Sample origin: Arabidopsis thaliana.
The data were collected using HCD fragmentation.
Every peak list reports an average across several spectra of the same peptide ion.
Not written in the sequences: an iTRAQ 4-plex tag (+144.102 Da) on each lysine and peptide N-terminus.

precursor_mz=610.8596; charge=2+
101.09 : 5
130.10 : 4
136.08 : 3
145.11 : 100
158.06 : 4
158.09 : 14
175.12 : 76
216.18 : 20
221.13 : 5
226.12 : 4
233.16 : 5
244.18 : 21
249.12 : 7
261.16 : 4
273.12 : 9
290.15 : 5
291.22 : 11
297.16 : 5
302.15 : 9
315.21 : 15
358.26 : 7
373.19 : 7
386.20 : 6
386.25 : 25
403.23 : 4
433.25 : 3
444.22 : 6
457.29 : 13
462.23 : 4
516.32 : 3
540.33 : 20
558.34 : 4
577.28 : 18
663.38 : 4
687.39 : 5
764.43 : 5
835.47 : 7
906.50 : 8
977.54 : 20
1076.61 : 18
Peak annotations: 145.11: whole tag | 158.09: y1-17 | 175.12: y1 | 216.18: a1 | 221.13: internal-TF-28 | 233.16: internal-FI-28 | 244.18: b1 | 249.12: internal-TF | 261.16: internal-FI | 273.12: y2-17 | 290.15: y2 | 315.21: b2 | 358.26: a3 | 386.20: y3-17 | 386.25: b3 | 403.23: y3 | 433.25: internal-ATFI | 457.29: b4 | 516.32: y4 | 540.33: b5-18 | 558.34: b5 | 663.38: y5 | 687.39: b6-18 | 764.43: y6 | 835.47: y7 | 906.50: y8 | 977.54: y9
Match: VAAATFIIDR
P(correct): 99%
Mods: only the fixed ones
Elemental formula: C53[13C]3H93N14[15N]O15
Calculated mass: 1219.7047 Da
Bonds covered: 9 of 9
Protein: Rubisco accumulation factor 1.2, chloroplastic (RAF1.2, Q9SR19)
Location: 175-184
Taxon: Arabidopsis thaliana